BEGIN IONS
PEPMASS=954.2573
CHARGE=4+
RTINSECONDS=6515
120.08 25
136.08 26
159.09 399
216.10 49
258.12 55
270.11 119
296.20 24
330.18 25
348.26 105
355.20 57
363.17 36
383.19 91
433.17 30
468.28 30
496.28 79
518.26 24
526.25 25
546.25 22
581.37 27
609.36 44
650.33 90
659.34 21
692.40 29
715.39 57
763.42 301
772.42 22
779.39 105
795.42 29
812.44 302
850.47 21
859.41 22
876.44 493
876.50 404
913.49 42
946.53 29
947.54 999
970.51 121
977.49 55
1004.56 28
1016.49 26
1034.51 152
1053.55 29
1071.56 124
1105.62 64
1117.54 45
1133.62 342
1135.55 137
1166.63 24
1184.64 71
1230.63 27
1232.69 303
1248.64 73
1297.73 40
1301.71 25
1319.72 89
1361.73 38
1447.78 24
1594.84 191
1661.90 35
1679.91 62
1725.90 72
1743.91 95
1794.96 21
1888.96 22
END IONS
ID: (tmtpro)-TEDLIAWVSQFVTLYPGDILLTGTPPGVGM(ox)FR [very high, 99%]
PTMs: a TMTpro tag on the N-terminus and oxidation on M30
Molecular formula: C171[13C]7H274N38[15N]2O50S
Explained intensity: 92%
Bond coverage: 20 of 31
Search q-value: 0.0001
Protein match: Oxaloacetate tautomerase Fahd2a, mitochondrial (Fahd2a, B2RYW9)
Residues: 255-286
Protein's organism: Rattus norvegicus
Stretches of unproven order: T1-D3, V12-T13, L14-Y15, P16-G17, D18-I19, P26-V28, G29-R32
Fragment matches:
ion	m/z
F immonium	120.08
Y immonium	136.08
W immonium	159.09
int(SQ)	216.10
int(AW)	258.12
int(PGD)	270.11
int(SQF)	363.17
int(PGDI)	383.19
int(YPGD)	433.17
int(PGDIL)	496.28
y4+	526.25
int(PGDILL)	609.36
b3+	650.33
y7-CH4SO+	715.39
b4+	763.42
y7+	779.39
y15++	795.42
y8-CH4SO+	812.44
y8-NH3+	859.41
y8+	876.44
b5+	876.50
y9-CH4SO+	913.49
b6+	947.54
y10-CH4SO+	970.51
y9+	977.49
y10-H2O+	1016.49
y10+	1034.51
y11-CH4SO+	1071.56
a7+	1105.62
y11-H2O+	1117.54
b7+	1133.62
y11+	1135.55
y12-CH4SO+	1184.64
y12-H2O+	1230.63
b8+	1232.69
y12+	1248.64
y13-CH4SO+	1297.73
b9-H2O+	1301.71
b9+	1319.72
y13+	1361.73
b10+	1447.78
b11+	1594.84
y17-CH4SO+	1679.91
y17-H2O+	1725.90
y17+	1743.91
b13+	1794.96
y18-H2O+	1888.96

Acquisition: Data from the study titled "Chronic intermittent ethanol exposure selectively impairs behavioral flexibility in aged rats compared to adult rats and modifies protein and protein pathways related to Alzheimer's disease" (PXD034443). The analysed material came from Rattus norvegicus. Sample conditions: material: hippocampus; time: aged (70 weeks old at start); tmt mix: ethanol gavage and water gavage rats; fraction: 3. Enzyme: trypsin. The mass spectrometer was Q Exactive HF.